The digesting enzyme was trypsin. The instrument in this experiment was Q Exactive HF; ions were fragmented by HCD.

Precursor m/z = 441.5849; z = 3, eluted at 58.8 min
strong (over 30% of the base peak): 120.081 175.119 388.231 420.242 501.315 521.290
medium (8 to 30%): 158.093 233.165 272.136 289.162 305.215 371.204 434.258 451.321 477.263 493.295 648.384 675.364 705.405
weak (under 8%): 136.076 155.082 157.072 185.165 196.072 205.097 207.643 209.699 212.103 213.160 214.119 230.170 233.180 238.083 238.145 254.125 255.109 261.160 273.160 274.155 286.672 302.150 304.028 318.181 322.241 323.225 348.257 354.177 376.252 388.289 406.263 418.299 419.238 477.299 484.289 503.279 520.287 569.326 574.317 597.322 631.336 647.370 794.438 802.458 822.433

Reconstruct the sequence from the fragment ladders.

Charge 3+ and m/z 441.5849 put the neutral mass of the precursor at 1321.733 Da.

y ladder (C-terminus first), start = water + proton (19.018):
y1 175.119: +156.101 = R
y2 289.162: +114.043 = N
y3 388.231: +99.069 = V
y4 501.315: +113.084 = L/I
y5 648.384: +147.069 = F
y6 705.405: +57.021 = G
y7 802.458: +97.053 = P
From: last y ion; to: whole peptide (MH+); difference: 520.28 = a gap consistent with D + T, or E + S, after taking off the terminal +304.21

Series: b; read from: N-terminus; start: a proton (1.007):
b1 420.242: +419.235 = D with the terminal +304.21
b2 521.290: +101.048 = T
b4 675.364: +154.074 = a gap consistent with G + P
b5 822.433: +147.069 = F

Peptide: [+304.2071]-DTPGFIVNR | calculated mass: 1321.731 Da. The steps do not tell L from I, so the letters chosen there are not shown by the ladders.

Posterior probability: 99%
Peak labels: 120.081 (F immonium) | 420.242 (b_1) | 388.231 (y_3) | 521.290 (b_2) | 175.119 (y_1) | 501.315 (y_4) | 675.364 (b_4) | 705.405 (y_6) | 272.136 (y_2-NH3) | 305.215 (cleaved tag) | 493.295 (a_2) | 289.162 (y_2) | 648.384 (y_5) | 233.165 (internal FI-CO) | 371.204 (y_3-NH3) | 158.093 (y_1-NH3) | 155.082 (internal PG) | 503.279 (b_2-H2O) | 794.438 (a_5) | 185.165 (internal IV-CO) | 318.181 (internal GFI) | 214.119 (internal VN) | 205.097 (internal GF) | 647.370 (a_4) | 213.160 (internal IV) | 302.150 (internal PGF) | 261.160 (internal FI) | 822.433 (b_5) | 802.458 (y_7) | 484.289 (y_4-NH3)